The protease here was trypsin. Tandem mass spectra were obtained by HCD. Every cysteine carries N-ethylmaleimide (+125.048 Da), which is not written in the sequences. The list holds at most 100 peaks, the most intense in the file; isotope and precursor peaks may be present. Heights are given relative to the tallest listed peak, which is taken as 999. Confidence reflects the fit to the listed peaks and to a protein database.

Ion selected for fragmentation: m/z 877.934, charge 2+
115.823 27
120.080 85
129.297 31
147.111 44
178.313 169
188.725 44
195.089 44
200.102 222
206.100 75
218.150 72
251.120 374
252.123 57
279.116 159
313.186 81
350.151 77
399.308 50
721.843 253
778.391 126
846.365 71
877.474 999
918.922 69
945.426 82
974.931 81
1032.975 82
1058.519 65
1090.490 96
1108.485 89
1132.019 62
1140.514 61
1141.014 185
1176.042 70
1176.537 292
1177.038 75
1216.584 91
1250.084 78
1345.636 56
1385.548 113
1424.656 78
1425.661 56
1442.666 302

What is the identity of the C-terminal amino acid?
Lysine, K.

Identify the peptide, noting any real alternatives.
AQLPEGTIVCNVEEK
Probability correct: 99%

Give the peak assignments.
147.11 [y(1)+] | 846.37 [y(6)+] | 945.43 [y(7)+] | 1058.52 [y(8)+] | 1216.58 [y(10)+] | 1345.64 [y(11)+] | 1442.67 [y(12)+] | 721.84 [y(12)++] | 778.39 [y(13)++] | 200.10 [b(2)+] | 313.19 [b(3)+] | 1424.66 [y(12)-H2O+] | 1425.66 [y(12)-H2O+ 13C]

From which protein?
60S ribosomal protein L2 (FGENESH: predicted gene_1.22, A0A061BIG9, Rhodotorula toruloides), residues 104 to 118.